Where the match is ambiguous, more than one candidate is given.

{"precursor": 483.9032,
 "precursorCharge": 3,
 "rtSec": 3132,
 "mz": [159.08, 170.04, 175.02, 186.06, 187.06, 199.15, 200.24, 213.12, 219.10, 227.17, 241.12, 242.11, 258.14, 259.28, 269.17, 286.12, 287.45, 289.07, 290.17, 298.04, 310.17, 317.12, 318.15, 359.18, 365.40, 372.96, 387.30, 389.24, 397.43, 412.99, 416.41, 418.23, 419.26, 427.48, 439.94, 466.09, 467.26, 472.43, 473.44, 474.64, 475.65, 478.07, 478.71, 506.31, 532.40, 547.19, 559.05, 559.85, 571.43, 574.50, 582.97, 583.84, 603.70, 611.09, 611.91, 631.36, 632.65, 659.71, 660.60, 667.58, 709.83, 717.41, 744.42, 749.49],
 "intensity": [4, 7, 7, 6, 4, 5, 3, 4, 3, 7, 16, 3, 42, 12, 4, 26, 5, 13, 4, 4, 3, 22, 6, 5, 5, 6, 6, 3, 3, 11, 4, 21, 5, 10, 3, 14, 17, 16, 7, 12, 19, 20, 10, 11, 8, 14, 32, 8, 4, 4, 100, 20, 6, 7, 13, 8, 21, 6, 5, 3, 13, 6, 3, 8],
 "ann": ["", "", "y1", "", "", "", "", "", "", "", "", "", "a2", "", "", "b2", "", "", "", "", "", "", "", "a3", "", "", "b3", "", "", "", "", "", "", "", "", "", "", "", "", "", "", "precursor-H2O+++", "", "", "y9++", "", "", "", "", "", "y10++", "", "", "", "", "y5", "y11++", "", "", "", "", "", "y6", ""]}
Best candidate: WVTTMSLGFDHR (0.99)
Elemental formula: C65H96N18O18S
Bond coverage: 6 of 11
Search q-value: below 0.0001
Neutral mass: 1448.688 Da

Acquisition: The sample material stems from Cutibacterium granulosum DSM 20700. The protein sample was treated with trypsin for digestion. Setup: Orbitrap Fusion Lumos, CID. Fragment tolerance: 0.5 m/z.